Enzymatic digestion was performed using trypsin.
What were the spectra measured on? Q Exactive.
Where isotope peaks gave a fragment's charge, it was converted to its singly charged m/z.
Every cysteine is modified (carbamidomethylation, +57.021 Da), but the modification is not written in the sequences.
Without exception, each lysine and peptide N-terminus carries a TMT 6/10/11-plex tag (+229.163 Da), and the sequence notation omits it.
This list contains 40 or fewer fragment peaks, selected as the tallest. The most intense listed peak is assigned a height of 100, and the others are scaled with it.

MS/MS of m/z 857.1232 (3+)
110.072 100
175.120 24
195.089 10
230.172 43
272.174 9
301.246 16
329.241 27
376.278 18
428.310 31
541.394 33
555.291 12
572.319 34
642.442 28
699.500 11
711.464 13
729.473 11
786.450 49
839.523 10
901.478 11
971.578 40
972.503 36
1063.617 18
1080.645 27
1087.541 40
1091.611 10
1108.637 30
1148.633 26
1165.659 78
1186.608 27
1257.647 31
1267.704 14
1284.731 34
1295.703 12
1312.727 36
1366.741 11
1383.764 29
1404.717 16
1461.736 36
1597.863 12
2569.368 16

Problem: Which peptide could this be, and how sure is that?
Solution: VVITSQNHGFAVDADTLPSNVR (99%)

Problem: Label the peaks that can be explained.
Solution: 175.12 (y1), 572.32 (y5), 786.45 (y7), 901.48 (y8), 1087.54 (y10), 1186.61 (y11), 1257.65 (y12), 1404.72 (y13), 1461.74 (y14), 329.24 (b1), 428.31 (b2), 541.39 (b3), 642.44 (b4), 729.47 (b5), 971.58 (b7), 1108.64 (b8), 1165.66 (b9), 1312.73 (b10), 1383.76 (b11), 1597.86 (b13), 555.29 (y5-NH3), 711.46 (b5-H2O), 839.52 (b6-H2O), 1091.61 (b8-NH3), 1148.63 (b9-NH3), 1295.70 (b10-NH3), 1366.74 (b11-NH3), 301.25 (a1), 1080.65 (a8), 1284.73 (a10), 2569.37 (precursor), 195.09 (int(HG)), 110.07 (imm(H)), 230.17 (whole tag)

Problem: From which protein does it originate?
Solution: Carbamoyl phosphate synthase small chain (carA, Q0K8X8), residues 304 to 325.